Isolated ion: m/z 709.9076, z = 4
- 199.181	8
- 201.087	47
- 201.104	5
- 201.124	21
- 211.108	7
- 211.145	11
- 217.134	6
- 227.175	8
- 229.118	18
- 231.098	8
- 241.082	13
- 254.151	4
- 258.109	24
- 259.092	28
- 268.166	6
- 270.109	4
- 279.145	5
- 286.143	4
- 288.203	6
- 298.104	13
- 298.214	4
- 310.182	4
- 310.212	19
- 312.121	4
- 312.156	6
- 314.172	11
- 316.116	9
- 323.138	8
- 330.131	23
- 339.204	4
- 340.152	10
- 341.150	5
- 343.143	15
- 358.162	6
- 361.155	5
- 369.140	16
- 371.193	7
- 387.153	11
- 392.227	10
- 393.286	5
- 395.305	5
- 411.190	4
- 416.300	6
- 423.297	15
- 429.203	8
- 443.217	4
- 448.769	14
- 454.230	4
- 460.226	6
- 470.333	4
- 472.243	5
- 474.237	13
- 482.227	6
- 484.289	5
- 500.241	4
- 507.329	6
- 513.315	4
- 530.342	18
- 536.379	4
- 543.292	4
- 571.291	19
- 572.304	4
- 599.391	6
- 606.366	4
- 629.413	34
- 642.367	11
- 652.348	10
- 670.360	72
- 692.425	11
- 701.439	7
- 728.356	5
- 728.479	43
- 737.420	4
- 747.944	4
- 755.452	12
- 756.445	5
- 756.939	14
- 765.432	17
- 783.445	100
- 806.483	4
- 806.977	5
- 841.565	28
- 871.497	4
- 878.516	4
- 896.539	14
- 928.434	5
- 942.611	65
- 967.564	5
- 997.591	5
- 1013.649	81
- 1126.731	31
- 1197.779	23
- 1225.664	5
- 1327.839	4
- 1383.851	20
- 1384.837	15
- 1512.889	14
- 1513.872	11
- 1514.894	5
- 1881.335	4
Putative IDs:
1) (fo)-M(ox)GKPLVIIAEEVEGEALATLVVNKLR: moderate
2) M(ox)GK(fo)PLVIIAEEVEGEALATLVVNKLR: very weak
Protein: Chaperonin GroEL (groEL, A0A0K2G9S5); Protein positions: 242-267; Precursor neutral mass: 2835.601 Da
Fragment annotation (top candidate):
mz,ion
288.203,y2 +LR
416.300,y3 +K
530.342,y4 +N
629.413,y5 +V
728.479,y6 +V
841.565,y7 +L
942.611,y8 +T
1013.649,y9 +A
507.329,y9^2
1126.731,y10 +L
1197.779,y11 +A
599.391,y11^2
1383.851,y13 +GE
692.425,y13^2
1512.889,y14 +E
756.939,y14^2
806.483,y15^2 +V
361.155,b3 +(fo)-M(ox)GK
571.291,b5 +PL
670.360,b6 +V
783.445,b7 +I
392.227,b7^2
896.539,b8 +I
448.769,b8^2
967.564,b9 +A
484.289,b9^2
1225.664,b11 +EE
513.315,y4-17
747.944,y14-18^2
343.143,b3-18
606.366,b6-64
652.348,b6-18
765.432,b7-18
878.516,b8-18
642.367,a6
755.452,a7
199.181,int. II-28
201.087,int. AE
201.124,int. EV-28
211.108,int. EV-18
211.145,int. PL
227.175,int. II
229.118,int. EV
231.098,int. EE-28
241.082,int. EE-18
258.109,int. GEA
259.092,int. EE
286.143,int. VEG
298.104,int. EGE-18
298.214,int. IIA
310.212,int. PLV
312.121,int. AEE-18
314.172,int. IAE
316.116,int. EGE
330.131,int. AEE
340.152,int. EEV-18
358.162,int. EEV
371.193,int. GEAL
387.153,int. EGEA
423.297,int. PLVI
429.203,int. AEEV
443.217,int. IAEE
536.379,int. PLVII

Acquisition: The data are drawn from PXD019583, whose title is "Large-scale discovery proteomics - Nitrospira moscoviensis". The sample analysed here came from Nitrospira moscoviensis. Sample conditions: strain: M-1; genome: NZ_CP011801.1; material: cells; medium: NOB mineral salts medium with nitrite; setting: membrane bioreactor, steady state; extract: membrane protein fraction (DDM solubilised). Peptides were generated by digestion with trypsin. Acquisition was done on Q Exactive.